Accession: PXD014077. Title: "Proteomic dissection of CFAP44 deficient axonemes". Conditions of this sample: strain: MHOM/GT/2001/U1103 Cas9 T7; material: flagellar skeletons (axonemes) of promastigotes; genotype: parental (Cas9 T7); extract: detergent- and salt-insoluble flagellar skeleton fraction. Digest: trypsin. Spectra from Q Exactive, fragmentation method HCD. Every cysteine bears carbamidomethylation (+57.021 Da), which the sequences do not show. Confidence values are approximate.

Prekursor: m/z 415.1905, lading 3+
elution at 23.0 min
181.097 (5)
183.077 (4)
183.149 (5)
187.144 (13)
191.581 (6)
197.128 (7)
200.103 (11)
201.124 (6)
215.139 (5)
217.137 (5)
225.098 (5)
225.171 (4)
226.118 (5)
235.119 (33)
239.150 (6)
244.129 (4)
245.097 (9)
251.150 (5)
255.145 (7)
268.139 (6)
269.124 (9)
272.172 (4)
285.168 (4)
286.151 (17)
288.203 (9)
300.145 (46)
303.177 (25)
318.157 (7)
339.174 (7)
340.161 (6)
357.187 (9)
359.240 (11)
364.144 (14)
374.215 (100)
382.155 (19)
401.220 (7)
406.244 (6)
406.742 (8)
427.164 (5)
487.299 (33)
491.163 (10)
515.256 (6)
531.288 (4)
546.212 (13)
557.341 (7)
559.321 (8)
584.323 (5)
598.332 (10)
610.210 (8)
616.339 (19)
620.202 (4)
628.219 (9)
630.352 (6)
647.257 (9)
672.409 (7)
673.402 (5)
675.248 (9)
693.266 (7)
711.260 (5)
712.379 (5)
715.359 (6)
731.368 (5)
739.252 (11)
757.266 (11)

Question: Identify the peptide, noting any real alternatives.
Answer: HPM(+15.99)MDELAQR 0.99

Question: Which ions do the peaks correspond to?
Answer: [(191.581, "b(3)(2+)"), (200.103, "internal AQ"), (235.119, "b(2)"), (245.097, "internal PM(+15.99)"), (285.168, "y(2)-18"), (286.151, "y(2)-17"), (303.177, "y(2)"), (318.157, "b(3)-64"), (357.187, "y(3)-17"), (364.144, "b(3)-18"), (374.215, "y(3)"), (382.155, "b(3)"), (487.299, "y(4)"), (491.163, "internal PM(+15.99)MD"), (598.332, "y(5)-18"), (610.210, "b(5)-18"), (616.339, "y(5)"), (620.202, "internal PM(+15.99)MDE"), (628.219, "b(5)"), (693.266, "b(6)-64"), (731.368, "y(6)"), (739.252, "b(6)-18"), (757.266, "b(6)")]

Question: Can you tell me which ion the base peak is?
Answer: m/z: 374.215 | Ion: y(3) | Description: the last 3 residues (AQR), charge 1+

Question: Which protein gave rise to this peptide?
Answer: GTP-binding protein (LMXM_08_29_2200, E9ALK3), residues 486 to 495.

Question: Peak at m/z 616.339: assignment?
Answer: m/z 616.339 is assigned as y(5), that is, the last 5 residues (ELAQR), charge 1+.

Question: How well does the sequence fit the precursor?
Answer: Computed m/z 415.1901, giving +0.9 ppm error.